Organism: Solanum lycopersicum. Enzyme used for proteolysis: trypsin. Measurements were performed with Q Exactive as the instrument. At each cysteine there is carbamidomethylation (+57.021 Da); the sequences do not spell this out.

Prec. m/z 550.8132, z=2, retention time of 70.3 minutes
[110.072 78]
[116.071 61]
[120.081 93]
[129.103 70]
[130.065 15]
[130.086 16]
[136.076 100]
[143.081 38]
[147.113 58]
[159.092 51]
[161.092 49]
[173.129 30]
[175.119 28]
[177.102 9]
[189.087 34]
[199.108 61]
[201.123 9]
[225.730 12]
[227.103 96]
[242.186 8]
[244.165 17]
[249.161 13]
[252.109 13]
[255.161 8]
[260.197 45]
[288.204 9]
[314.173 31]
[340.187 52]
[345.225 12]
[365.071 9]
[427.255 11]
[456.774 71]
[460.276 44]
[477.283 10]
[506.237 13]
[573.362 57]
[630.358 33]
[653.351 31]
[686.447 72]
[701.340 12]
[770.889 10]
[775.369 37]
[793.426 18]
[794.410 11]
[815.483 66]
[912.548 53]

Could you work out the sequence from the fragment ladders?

The precursor m/z of 550.8132 at charge 2+ translates to a neutral mass of 1099.612 Da.

The y series is read from the C-terminus and starts from water plus a proton (19.018):
y1 147.113: +128.095 = K
y2 260.197: +113.084 = L/I
y4 460.276: +200.079 = a gap that fits A + E (order open)
y5 573.362: +113.086 = L/I
y6 686.447: +113.085 = L/I
y7 815.483: +129.036 = E
y8 912.548: +97.065 = P
Delta (MH+ - last y): 188.07 = a gap that fits G + M, or S + T (order open)

Together the steps give [gap 188.07]PELL[gap 200.079]LK, with each open stretch written as its mass. Any L could be I.

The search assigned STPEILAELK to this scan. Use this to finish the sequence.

Gap 188.07 -> ST (188.080)
Gap 200.079 -> AE (200.080)
Calculated mass 1099.612 Da; observed 1099.612 Da.

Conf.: almost certain, 99%
Assigned peaks: 147.113 [y1+ +K]; 260.197 [y2+ +L]; 460.276 [y4+ +AE]; 573.362 [y5+ +L]; 686.447 [y6+ +I]; 815.483 [y7+ +E]; 912.548 [y8+ +P]; 456.774 [y8++]; 189.087 [b2+ +ST]; 129.103 [y1-H2O+]; 130.086 [y1-NH3+]; 242.186 [y2-H2O+]; 161.092 [a2+]; 314.173 [internal-LAE]; 340.187 [internal-PEI]; 427.255 [internal-EILA]; 653.351 [internal-PEILAE]